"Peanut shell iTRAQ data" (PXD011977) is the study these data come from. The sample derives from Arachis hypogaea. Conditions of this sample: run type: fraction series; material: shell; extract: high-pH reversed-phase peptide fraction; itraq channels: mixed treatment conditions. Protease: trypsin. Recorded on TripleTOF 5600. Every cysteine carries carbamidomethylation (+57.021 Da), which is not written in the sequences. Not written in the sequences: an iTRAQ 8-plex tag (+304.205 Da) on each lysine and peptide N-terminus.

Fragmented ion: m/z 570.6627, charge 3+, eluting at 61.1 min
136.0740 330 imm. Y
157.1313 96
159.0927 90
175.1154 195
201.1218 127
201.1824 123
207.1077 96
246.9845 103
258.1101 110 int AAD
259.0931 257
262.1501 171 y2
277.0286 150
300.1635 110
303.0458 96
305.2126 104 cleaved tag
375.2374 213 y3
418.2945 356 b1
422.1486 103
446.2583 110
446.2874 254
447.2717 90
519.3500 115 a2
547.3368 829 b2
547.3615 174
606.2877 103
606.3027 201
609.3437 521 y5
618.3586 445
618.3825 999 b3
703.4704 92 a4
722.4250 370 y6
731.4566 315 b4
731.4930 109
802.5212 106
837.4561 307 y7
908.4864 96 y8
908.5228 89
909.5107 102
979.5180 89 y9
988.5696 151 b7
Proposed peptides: {"LEALAADLYALSR": "very high, 99%"}
Modifications: only the fixed ones; Chemical formula: C70[13C]7H128N19[15N]O23; Mass error: -0.2 ppm; Explained intensity: 61%; Bonds covered: 10 of 12; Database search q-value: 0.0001; Measured neutral mass: 1708.966 Da; Residues the ladder does not order: Y9-A10, S12-R13